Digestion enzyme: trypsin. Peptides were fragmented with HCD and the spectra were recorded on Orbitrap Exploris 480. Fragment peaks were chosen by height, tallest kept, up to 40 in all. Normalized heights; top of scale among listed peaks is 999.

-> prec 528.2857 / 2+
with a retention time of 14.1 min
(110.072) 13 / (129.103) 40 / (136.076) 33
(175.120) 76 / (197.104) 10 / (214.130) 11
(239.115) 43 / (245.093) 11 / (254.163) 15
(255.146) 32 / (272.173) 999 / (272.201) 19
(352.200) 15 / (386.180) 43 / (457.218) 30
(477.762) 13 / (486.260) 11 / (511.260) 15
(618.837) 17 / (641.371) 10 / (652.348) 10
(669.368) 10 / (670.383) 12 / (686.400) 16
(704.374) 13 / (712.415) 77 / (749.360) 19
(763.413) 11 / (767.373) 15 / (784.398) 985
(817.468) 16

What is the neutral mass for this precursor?
It is 1054.557 Da, since (m/z − 1.00728) × 2 gives that value.

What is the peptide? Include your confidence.
GRGDLGLDPR (0.99)

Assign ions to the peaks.
272.173 = y2, 784.398 = b8, 175.120 = y1, 386.180 = b4, 255.146 = y2-NH3, 254.163 = y2-H2O, 767.373 = b8-NH3, 214.130 = b2, 641.371 = a7, 652.348 = b7-NH3, 669.368 = b7, 197.104 = b2-NH3